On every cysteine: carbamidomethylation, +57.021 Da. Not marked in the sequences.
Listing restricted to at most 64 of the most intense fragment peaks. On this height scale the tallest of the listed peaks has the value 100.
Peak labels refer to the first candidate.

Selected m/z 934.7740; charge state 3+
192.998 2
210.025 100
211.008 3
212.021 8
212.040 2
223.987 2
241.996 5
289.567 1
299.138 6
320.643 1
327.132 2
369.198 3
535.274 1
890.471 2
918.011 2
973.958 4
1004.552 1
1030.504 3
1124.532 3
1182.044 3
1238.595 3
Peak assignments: 369.198 = y3 +GHR; 1030.504 = y18(2+); 1124.532 = y20(2+) +GM; 1182.044 = y21(2+) +N(+0.98); 1238.595 = y22(2+) +L; 327.132 = b2 +YY; 299.138 = a2
Ranking:
* YYLN(+0.98)GMLFETEGEELRTVATDGHR 0.90
Monoisotopic mass: 2801.2967 Da
Precursor mass error: +1.3 ppm
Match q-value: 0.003
Protein match: Beta sliding clamp (dnaN, P0A990)
Location: 153-176
Measured neutral mass: 2801.300 Da

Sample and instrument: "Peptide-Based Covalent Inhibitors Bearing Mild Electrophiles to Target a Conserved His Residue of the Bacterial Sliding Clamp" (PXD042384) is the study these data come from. The sample derives from Escherichia coli. Pull-down proteins precipitated in methanol/ammonium acetate, reduced with DTT, alkylated with iodoacetamide, trypsin-digested; nanoLC C18 145-min gradient on Q Exactive Plus, positive mode, DDA top 10 HCD. The peptides result from digestion with trypsin.